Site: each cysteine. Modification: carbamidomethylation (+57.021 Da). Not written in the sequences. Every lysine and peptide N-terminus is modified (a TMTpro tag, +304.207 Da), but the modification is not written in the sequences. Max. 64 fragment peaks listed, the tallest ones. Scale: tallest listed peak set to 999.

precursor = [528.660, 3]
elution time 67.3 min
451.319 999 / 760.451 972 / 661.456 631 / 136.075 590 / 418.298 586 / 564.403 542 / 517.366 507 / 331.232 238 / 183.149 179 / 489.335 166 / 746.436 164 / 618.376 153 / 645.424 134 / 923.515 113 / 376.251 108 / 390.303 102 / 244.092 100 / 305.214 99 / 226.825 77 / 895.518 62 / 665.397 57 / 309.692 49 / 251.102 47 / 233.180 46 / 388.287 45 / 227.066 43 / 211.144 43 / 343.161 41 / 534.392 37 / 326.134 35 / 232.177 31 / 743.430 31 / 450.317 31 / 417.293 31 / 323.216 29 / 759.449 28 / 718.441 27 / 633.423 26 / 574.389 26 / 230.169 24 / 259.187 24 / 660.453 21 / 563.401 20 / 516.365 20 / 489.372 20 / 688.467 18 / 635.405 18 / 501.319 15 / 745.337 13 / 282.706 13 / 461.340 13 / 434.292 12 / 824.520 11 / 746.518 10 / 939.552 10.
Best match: LVQDYPIK
Estimated confidence: 0.99
Alternatives: n/a
Modified residues: only the fixed ones
Chemical formula: C62[13C]14H124N12[15N]4O19
Calculated monoisotopic mass: 1582.9580 Da
Cleavages seen: 7 of 7
Observed mass: 1582.958 Da
Assigned peaks: 451.319: y1, 564.403: y2, 282.706: y2++, 661.456: y3, 331.232: y3++, 824.520: y4, 939.552: y5, 418.298: b1, 517.366: b2, 645.424: b3, 760.451: b4, 923.515: b5, 434.292: y1-NH3, 743.430: b4-NH3, 390.303: a1, 489.372: a2, 895.518: a5, 183.149: internal-PI-CO, 211.144: internal-PI, 244.092: internal-QD, 343.161: internal-VQD, 136.075: imm Y, 305.214: tag ion

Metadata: Protease used: trypsin. Spectrometer: Orbitrap Fusion Lumos.